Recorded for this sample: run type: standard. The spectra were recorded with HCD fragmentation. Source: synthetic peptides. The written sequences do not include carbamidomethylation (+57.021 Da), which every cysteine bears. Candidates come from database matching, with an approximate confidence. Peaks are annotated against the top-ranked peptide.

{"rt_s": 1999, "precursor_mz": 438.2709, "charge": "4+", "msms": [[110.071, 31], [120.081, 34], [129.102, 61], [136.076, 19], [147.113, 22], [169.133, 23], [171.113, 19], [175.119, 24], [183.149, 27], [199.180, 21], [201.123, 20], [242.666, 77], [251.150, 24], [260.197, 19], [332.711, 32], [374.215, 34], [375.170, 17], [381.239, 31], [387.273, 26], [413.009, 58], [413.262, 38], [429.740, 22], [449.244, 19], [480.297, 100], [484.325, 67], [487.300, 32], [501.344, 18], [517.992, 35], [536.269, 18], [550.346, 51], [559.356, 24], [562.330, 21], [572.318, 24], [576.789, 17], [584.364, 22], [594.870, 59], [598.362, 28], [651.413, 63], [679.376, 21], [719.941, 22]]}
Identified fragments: [(110.071, "imm(H)"), (171.113, "a2"), (175.119, "y1"), (242.666, "y4²⁺"), (251.150, "int(LH)"), (387.273, "y3"), (413.009, "y15⁴⁺"), (413.262, "y15⁴⁺ iso1"), (480.297, "y13³⁺"), (484.325, "y4"), (517.992, "y14³⁺"), (550.346, "y15³⁺"), (559.356, "y10²⁺"), (562.330, "b5"), (594.870, "y11²⁺"), (598.362, "b11²⁺"), (651.413, "y12²⁺"), (719.941, "y13²⁺")]
ID: TPLHLAVLRGHAPLVR (prob. 99%)
Molecular formula: C80H136N26O18
Calculated mass: 1749.0526 Da
Precursor mass error: +1.1 ppm
Bonds covered: 10 of 15
Order taken from the database: V7-H11, L14-V15